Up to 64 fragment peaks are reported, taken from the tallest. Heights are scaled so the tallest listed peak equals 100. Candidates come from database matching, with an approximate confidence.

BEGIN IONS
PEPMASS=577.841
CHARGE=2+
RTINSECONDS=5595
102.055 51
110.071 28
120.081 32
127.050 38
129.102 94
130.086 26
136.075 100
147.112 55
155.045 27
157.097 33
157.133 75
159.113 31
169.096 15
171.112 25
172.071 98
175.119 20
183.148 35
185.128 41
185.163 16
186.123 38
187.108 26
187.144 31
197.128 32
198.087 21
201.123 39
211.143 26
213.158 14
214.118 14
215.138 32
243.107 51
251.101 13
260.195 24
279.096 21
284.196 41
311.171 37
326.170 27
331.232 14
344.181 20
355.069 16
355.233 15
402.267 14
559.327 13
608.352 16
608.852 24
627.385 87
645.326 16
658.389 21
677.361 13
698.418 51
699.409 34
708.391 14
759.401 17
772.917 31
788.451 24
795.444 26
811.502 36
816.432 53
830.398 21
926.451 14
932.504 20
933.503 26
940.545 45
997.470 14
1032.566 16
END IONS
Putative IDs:
  LTELAPELLR: 99%
PTMs: none
Monoisotopic mass: 1153.6707 Da
Bonds covered: 5 of 9
Fragment assignments: 627.39 = y5 | 698.42 = y6 | 102.06 = imm. E | 940.55 = y8 | 811.50 = y7 | 197.13 = b2-H2O | 215.14 = b2 | 187.14 = a2 | 326.17 = b3-H2O | 175.12 = y1 | 344.18 = b3
Looks chimeric with: GNALYDIENVAIVHHVNNALK (4+), giving 147.11 = y1 | 172.07 = b2 | 243.11 = b3 | 260.20 = y2 | 331.23 = y3 | 658.39 = y6 | 795.44 = y7 | 932.50 = y8

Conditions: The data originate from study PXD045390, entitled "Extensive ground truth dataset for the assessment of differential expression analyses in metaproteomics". The proteins had been digested by trypsin. Instrument and fragmentation method: Orbitrap Exploris 480, HCD.